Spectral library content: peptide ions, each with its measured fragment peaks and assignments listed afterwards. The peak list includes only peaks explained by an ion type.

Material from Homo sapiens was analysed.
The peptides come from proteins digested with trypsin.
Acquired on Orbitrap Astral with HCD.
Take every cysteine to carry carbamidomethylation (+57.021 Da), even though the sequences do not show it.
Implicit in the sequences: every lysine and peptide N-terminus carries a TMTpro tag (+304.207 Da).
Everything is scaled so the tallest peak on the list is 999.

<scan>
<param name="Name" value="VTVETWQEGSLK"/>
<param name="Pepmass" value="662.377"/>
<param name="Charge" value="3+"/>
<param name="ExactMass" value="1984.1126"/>
<Mz>159.091 274.104 305.213 376.287 387.188 404.284 416.192 451.319 474.281 487.321 505.333 564.403 586.388 604.400 651.435 708.457 733.441 816.475 834.490 837.496 1148.637</Mz>
<I>974 123 182 85 69 146 94 999 138 78 343 116 95 239 72 383 603 444 605 253 56</I>
<label>"imm(W)" "int. EGS" "intact tag" "a1" "int. EGSL" "b1" "int. TWQ" "y1" "y6-H2O^2+" "b2-H2O" "b2" "y2" "b3-H2O" "b3" "y3" "y4" "b4" "b5-H2O" "b5" "y5" "b7"</label>
</scan>
Posterior probability: 99%

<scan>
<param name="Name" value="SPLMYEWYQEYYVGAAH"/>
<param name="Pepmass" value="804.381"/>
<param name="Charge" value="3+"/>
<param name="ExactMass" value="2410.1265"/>
<Mz>110.071 136.076 156.076 159.092 200.105 209.102 211.143 227.113 258.107 265.117 275.103 293.113 305.212 350.148 355.172 392.247 421.171 454.242 574.387 602.380 617.307 705.423 733.422 896.485 1020.446 1025.528</Mz>
<I>237 999 324 790 55 57 56 211 225 80 52 122 166 94 290 325 49 137 120 597 50 51 519 80 75 408</I>
<label>"imm(H)" "imm(Y)" "y1" "imm(W)" "int. GAA" "y2-H2O" "int. PL" "y2" "int. QE" "int. YE-CO" "int. YE-H2O" "int. YE" "intact tag" "int. WY" "y4" "b1" "int. YQE" "y5" "a3" "b3" "y6" "a4" "b4" "b5" "y9-NH3" "b6"</label>
</scan>
Posterior probability: 99%